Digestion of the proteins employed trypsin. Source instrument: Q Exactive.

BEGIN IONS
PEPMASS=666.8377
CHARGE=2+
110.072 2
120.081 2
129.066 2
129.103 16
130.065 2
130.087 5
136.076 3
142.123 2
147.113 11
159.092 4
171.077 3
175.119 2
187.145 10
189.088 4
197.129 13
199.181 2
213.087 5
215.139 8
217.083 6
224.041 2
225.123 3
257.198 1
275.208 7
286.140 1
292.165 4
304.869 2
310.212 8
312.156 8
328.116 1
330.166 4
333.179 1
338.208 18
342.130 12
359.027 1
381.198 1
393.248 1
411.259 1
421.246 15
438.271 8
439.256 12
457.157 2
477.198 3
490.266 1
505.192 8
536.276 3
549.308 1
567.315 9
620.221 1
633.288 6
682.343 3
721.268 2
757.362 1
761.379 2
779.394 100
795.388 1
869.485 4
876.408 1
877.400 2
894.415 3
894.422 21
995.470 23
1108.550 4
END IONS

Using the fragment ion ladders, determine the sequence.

The precursor ion (m/z 666.8377, charge 2+) has a neutral mass of 1331.661 Da.

y series from the C-terminal end, starting value H2O + H+ (19.018):
y1 147.113: +128.095 = K
y2 275.208: +128.095 = K
y3 438.271: +163.063 = Y
y4 567.315: +129.044 = E
y5 682.343: +115.028 = D
y6 779.394: +97.051 = P
y7 894.422: +115.028 = D
y8 995.470: +101.048 = T
y9 1108.550: +113.080 = L/I
From the last y ion to the whole peptide (MH+): 224.12 = residues left unassigned

From the N-terminus, the b series, with one proton (1.007) as its origin:
b 225.123: +224.116 = residues left unassigned
b 338.208: +113.085 = L/I
b 439.256: +101.048 = T

Combined: [224.116 Da]LTDPDEYKK. These steps give only the mass of each gap. L is written for L/I.

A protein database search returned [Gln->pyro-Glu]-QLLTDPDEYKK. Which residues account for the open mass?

The gap of 224.116 is [Gln->pyro-Glu]-QL, calculated 224.116.
Peptide mass: 1331.661 Da (calculated).

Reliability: high, 99%
Labelled peaks: y1-H2O (129.103) | y1-NH3 (130.087) | Y immonium (136.076) | y1 (147.113) | internal LT-CO (187.145) | internal TD-CO (189.088) | a2 (197.129) | internal DP (213.087) | internal LT (215.139) | internal TD (217.083) | b2 (225.123) | y2-H2O (257.198) | y2 (275.208) | internal YK (292.165) | a3 (310.212) | internal LTD-H2O (312.156) | internal DPD (328.116) | internal LTD (330.166) | b3 (338.208) | internal PDE (342.130) | y6-H2O 2+ (381.198) | a4 (411.259) | b4-H2O (421.246) | y3 (438.271) | b4 (439.256) | internal DPDE (457.157) | internal PDEY (505.192) | b5-H2O (536.276) | y4-H2O (549.308) | y4 (567.315) | internal PDEYK (633.288) | y5 (682.343) | y6-H2O (761.379) | y6 (779.394) | y7-H2O (876.408) | b8-H2O (877.400) | y7 (894.422) | y8 (995.470) | y9 (1108.550)